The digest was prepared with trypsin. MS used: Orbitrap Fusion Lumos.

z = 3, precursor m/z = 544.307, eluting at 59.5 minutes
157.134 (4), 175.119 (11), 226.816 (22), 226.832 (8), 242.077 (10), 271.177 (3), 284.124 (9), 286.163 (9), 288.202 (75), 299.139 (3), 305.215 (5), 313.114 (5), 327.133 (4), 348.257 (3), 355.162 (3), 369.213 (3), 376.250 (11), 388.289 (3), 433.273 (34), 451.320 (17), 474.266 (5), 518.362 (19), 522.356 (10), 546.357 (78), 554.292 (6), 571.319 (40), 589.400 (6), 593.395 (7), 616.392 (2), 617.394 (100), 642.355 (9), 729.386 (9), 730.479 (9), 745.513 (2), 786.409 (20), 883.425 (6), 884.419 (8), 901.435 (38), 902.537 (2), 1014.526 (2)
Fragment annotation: y1 175.119, y2 288.202, y4 474.266, y5 571.319, y5(2+) 286.163, y6 642.355, y7 729.386, y8 786.409, y9 901.435, y10 1014.526, b1 376.250, b2 433.273, b3 546.357, b4 617.394, b5 730.479, y2-17 271.177, y5-17 554.292, y9-18 883.425, a1 348.257, a3 518.362, a4 589.400, internal-PAD 284.124, internal-APAD 355.162, intact tag 305.215
Interpretation: (tmtpro)-AGIAIN(deam)GSAPADIR
Match confidence: 99%
Modified residues: a TMTpro tag on the N-terminus and deamidation on N6 | Monoisotopic mass: 1629.9011 Da | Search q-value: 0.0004 | Residues the ladder does not order: A11-D12